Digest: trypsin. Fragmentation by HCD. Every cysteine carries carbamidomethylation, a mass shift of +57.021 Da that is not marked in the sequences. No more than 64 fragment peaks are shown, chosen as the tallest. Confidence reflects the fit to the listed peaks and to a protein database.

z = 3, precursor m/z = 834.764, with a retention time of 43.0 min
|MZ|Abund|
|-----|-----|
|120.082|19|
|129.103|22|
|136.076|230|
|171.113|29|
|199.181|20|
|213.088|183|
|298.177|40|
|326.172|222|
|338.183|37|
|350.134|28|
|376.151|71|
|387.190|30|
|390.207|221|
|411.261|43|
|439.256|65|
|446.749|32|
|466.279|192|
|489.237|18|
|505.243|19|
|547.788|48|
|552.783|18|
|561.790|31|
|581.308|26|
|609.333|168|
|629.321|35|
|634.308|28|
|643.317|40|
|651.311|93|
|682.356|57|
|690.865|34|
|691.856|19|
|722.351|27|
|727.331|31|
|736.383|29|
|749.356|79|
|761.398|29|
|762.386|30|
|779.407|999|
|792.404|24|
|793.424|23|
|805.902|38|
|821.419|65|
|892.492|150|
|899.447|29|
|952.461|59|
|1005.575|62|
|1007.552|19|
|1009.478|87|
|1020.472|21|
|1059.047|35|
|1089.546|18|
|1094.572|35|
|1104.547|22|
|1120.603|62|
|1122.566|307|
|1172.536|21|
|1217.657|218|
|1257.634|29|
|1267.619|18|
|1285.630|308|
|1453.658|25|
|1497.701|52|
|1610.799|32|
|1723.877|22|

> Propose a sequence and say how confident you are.
  LGTDPTHVMGLYPDLLPTDYRK (99%)

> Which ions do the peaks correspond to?
m/z 466.279: y3+
m/z 581.308: y4+
m/z 682.356: y5+
m/z 779.407: y6+
m/z 390.207: y6++
m/z 892.492: y7+
m/z 446.749: y7++
m/z 1005.575: y8+
m/z 1120.603: y9+
m/z 1217.657: y10+
m/z 609.333: y10++
m/z 690.865: y11++
m/z 171.113: b2+
m/z 387.190: b4+
m/z 722.351: b7+
m/z 821.419: b8+
m/z 952.461: b9+
m/z 1009.478: b10+
m/z 505.243: b10++
m/z 1122.566: b11+
m/z 561.790: b11++
m/z 1285.630: b12+
m/z 643.317: b12++
m/z 1497.701: b14+
m/z 749.356: b14++
m/z 1610.799: b15+
m/z 805.902: b15++
m/z 1723.877: b16+
m/z 129.103: y1-H2O+
m/z 761.398: y6-H2O+
m/z 762.386: y6-NH3+
m/z 1104.547: b11-H2O+
m/z 552.783: b11-H2O++
m/z 1267.619: b12-H2O+
m/z 634.308: b12-H2O++
m/z 793.424: a8+
m/z 1094.572: a11+
m/z 1257.634: a12+
m/z 213.088: int DP
m/z 326.172: int PDL
m/z 338.183: int THV
m/z 376.151: int YPD
m/z 439.256: int PDLL
m/z 489.237: int LYPD
m/z 136.076: Y immonium

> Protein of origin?
Vam6/Vps39-like protein (VPS39, Q96JC1), residues 372 to 393.

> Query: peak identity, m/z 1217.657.
The identity of the m/z 1217.657 peak is y10+: the last 10 residues (PDLLPTDYRK), charge 1+.